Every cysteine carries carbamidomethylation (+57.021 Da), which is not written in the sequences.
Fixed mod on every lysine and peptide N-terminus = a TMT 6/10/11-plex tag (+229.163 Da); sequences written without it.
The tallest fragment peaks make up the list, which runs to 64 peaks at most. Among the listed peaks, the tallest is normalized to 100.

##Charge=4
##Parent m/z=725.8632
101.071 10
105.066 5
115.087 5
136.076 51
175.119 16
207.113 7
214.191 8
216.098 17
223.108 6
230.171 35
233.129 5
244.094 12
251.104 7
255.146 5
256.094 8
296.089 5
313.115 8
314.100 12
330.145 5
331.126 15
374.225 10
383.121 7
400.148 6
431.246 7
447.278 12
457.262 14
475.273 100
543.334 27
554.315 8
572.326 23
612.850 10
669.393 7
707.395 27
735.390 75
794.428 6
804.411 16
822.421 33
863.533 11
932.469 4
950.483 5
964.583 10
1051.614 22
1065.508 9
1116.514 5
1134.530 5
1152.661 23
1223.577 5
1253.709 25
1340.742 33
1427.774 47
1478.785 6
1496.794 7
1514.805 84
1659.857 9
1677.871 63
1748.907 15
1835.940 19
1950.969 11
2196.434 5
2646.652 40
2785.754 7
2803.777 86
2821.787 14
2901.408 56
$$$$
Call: GSTPYSQDSAYSSSTTSTSFKPR
Confidence: secure
PTMs: only the fixed ones
Molecular formula: C119[13C]8H196N30[15N]2O45
Precursor error: -0.2 ppm
Explained intensity: 73%
Bonds covered: 18 of 22
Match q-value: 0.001
Protein match: Histone-lysine N-methyltransferase SETD1A (SETD1A, O15047)
Organism: Homo sapiens
Order not shown by the fragments: G1-S2, S19-P22
Ions assigned:
175.119  y1
863.533  y5
964.583  y6
1051.614  y7
1152.661  y8
1253.709  y9
1340.742  y10
1427.774  y11
1514.805  y12
1677.871  y13
1748.907  y14
1835.940  y15
1950.969  y16
374.225  b2
475.273  b3
572.326  b4
735.390  b5
822.421  b6
950.483  b7
1065.508  b8
1223.577  b10
255.146  y2-NH3
1496.794  y12-H2O
1659.857  y13-H2O
457.262  b3-H2O
554.315  b4-H2O
804.411  b6-H2O
932.469  b7-H2O
1134.530  b9-H2O
447.278  a3
707.395  a5
794.428  a6
216.098  int. SQ
223.108  int. YS-CO
244.094  int. QD
251.104  int. YS
313.115  int. SQD-H2O
331.126  int. SQD
101.071  Q immonium
136.076  Y immonium
230.171  cleaved tag

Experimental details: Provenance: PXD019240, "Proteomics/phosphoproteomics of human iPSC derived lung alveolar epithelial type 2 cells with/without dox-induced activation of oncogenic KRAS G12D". The sample was sourced from Homo sapiens. Conditions of this sample: strain: iPSC line with NKX2-1 GFP and SFTPC tdTomato reporters; material: iPSC-derived alveolar epithelial type 2 cells; genotype: doxycycline-inducible KRAS G12D in AAVS1; extract: whole proteome; tmt mix: doxycycline vs vehicle. Cleaved with trypsin. Run on Q Exactive HF-X. Multiply charged fragments may be listed at their singly charged m/z, since the data were charge-deconvoluted.